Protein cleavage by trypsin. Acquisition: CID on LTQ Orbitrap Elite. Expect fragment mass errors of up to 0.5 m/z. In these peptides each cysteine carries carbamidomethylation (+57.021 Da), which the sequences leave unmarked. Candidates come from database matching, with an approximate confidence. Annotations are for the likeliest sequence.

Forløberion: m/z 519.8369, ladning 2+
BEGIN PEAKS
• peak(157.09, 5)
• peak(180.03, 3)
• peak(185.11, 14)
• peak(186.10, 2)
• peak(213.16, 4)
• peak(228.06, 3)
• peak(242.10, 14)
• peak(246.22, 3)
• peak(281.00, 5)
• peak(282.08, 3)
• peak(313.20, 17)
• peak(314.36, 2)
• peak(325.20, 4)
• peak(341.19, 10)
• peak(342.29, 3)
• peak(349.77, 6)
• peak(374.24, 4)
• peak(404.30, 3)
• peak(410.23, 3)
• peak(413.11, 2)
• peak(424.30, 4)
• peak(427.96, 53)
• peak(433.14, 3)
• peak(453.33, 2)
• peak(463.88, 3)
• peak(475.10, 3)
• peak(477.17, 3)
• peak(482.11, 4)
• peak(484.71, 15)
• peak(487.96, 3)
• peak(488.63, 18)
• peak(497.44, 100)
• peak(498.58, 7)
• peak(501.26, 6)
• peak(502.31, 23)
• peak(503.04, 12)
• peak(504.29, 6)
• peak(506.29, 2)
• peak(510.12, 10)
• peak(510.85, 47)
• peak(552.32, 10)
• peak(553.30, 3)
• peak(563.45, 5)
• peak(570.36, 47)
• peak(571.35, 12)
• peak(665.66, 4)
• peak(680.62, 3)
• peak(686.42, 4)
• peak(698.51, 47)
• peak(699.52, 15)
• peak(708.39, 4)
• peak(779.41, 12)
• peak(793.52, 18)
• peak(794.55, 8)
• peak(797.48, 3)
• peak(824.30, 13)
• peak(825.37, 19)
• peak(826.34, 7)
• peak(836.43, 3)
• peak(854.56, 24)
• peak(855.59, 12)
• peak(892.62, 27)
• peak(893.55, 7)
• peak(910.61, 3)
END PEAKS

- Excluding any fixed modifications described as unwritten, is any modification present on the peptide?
  Modifications to report: none.

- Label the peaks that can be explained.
  246.22 → y2 +VK
374.24 → y4 +GA
570.36 → y6 +PV
698.51 → y7 +K
349.77 → y7++
797.48 → y8 +V
854.56 → y9 +G
427.96 → y9++
185.11 → b2 +AL
242.10 → b3 +G
341.19 → b4 +V
793.52 → b9
892.62 → b10 +V
552.32 → y6-H2O
157.09 → a2
313.20 → a4
510.85 → parent-H2O++
571.35 → y6 isotope
699.52 → y7 isotope
794.55 → b9 isotope
855.59 → y9 isotope
893.55 → b10 isotope

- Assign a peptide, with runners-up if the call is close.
  ALGVKPVGAVK (very high)

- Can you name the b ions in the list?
  b2, b3, b4, b9 and b10.

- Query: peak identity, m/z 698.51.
  m/z 698.51, ion y7, the last 7 residues (KPVGAVK), charge 1+.

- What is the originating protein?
  Iron complex transport system substrate-binding protein (HNR31_001983, A0A7V9Z6Y2), residues 76 to 86.